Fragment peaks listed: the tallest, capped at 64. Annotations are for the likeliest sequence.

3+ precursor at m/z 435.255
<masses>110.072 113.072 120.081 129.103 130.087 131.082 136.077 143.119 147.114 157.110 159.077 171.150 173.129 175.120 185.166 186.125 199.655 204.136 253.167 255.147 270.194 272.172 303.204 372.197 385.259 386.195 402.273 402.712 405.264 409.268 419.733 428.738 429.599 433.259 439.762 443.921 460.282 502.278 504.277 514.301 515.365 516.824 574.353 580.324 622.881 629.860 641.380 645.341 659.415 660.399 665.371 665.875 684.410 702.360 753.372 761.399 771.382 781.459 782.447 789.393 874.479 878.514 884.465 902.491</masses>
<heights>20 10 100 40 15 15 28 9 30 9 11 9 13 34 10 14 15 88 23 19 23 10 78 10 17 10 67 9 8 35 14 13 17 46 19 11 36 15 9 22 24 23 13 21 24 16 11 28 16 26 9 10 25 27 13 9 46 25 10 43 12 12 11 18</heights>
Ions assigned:
147.114 → y1 +K
204.136 → y2 +G
303.204 → y3 +V
402.273 → y4 +V
659.415 → y7 +GSL
270.194 → b2 +LR
433.259 → b3 +Y
645.341 → b5 +PD
702.360 → b6 +G
789.393 → b7 +S
129.103 → y1-H2O
130.087 → y1-NH3
186.125 → y2-H2O
253.167 → b2-NH3
771.382 → b7-H2O
386.195 → b7-H2O 2+
884.465 → b8-H2O
405.264 → a3
761.399 → a7
136.077 → Y immonium
Leading candidate: LRYPDGSLVVGK, 99%
Modified residues: none | Chemical formula: C59H98N16O17 | Matched intensity: 45% | Bonds covered: 9 of 11 | Protein match: 2-isopropylmalate synthase (leuA, A0A8S0XXB5) | Protein's organism: Acididesulfobacillus acetoxydans
Apparently also in the isolation window: RRLPPGLELPR, charge 3, m/z 435.27; its peaks: y1 175.120, y2 272.172, y3 385.259, y4 514.301, y6 684.410, y7 781.459, y8 878.514

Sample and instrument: This sample is of Acididesulfobacillus acetoxydans origin. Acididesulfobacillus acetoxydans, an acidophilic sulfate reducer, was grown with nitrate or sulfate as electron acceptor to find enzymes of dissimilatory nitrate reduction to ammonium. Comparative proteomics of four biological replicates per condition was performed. Recorded for this sample: strain: DSM 29876; material: cells; medium: anoxic basal medium with glycerol and yeast extract; time: mid-exponential phase; treatment: nitrate as electron acceptor (20 mM nitrate). Proteins were proteolysed with trypsin. Spectra from Orbitrap Exploris 480, fragmentation method HCD.